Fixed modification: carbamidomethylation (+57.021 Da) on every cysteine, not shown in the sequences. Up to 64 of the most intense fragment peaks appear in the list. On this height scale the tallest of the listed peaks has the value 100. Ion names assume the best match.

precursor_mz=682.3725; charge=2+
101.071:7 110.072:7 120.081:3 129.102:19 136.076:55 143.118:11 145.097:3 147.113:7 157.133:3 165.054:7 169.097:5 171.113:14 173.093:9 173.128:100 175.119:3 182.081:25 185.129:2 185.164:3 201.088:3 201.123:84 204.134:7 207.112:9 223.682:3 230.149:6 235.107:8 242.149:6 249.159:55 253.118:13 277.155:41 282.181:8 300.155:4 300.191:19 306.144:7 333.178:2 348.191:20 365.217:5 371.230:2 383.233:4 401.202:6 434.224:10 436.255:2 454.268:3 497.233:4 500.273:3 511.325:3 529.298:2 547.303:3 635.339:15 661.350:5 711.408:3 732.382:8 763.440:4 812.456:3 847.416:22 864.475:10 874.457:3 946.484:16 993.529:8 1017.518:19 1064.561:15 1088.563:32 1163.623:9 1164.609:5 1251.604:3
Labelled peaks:
182.081 → y1+ +Y
253.118 → y2+ +A
635.339 → y6+
763.440 → y7+ +K
864.475 → y8+ +T
993.529 → y9+ +E
1064.561 → y10+ +A
1163.623 → y11+ +V
201.123 → b2+ +TV
300.191 → b3+ +V
371.230 → b4+ +A
500.273 → b5+ +E
365.217 → b7++ +TK
235.107 → y2-H2O+
282.181 → b3-H2O+
711.408 → b7-H2O+
173.128 → a2+
143.118 → int(VA-CO)
145.097 → int(TA-CO)
157.133 → int(AL-CO)
169.097 → int(PA)
171.113 → int(VA)
173.093 → int(TA)
185.129 → int(AL)
201.088 → int(AE)
230.149 → int(TK)
300.155 → int(VAE)
401.202 → int(VAET)
454.268 → int(PALTA)
136.076 → imm. Y
Candidates:
1) TVVAETKPALTAY: 90%
Mods: none | Formula: C62H102N14O20 | Calculated mass: 1362.7395 Da | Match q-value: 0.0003 | Taxon: Verticillium dahliae | Precursor neutral mass: 1362.730 Da | Specificity: one end was not made by the enzyme

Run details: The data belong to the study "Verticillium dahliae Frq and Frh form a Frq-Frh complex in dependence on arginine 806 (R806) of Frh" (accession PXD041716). Species of origin: Verticillium dahliae JR2. Conditions of this sample: strain: JR2; material: mycelium; medium: simulated xylem medium; time: 2 days; extract: GFP pull-down eluate. Cleaved with trypsin. The instrument in this experiment was Q Exactive HF. Fragment m/z values are singly charged equivalents where a charge could be assigned, and as recorded otherwise.